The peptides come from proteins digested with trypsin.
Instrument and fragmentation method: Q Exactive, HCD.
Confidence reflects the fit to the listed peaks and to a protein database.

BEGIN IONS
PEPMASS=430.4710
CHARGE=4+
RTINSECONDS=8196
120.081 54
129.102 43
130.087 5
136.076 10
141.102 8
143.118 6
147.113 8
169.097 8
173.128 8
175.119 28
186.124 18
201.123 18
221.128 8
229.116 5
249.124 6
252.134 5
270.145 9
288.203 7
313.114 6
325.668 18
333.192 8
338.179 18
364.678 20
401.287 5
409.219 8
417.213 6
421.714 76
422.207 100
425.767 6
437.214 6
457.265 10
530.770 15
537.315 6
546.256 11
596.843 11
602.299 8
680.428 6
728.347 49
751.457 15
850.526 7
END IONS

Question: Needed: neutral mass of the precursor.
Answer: Mass (neutral) 1717.855 Da, computed as (m/z − 1.00728) × 4.

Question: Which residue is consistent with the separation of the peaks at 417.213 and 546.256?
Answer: A difference of 129.043 is observed; it matches glutamate (E), residue mass 129.043.

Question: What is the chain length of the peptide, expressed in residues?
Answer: 15 residues long.

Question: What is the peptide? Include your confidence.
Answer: PATFELFGKPGHFDR, 0.99

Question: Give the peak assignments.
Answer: {"y1": 175.12, "y3": 437.21, "y6": 728.35, "y6++": 364.68, "y9++": 530.77, "b2": 169.10, "b3": 270.15, "b4": 417.21, "b5": 546.26, "b3-H2O": 252.13, "a2": 141.10, "int FGK": 333.19, "F immonium": 120.08}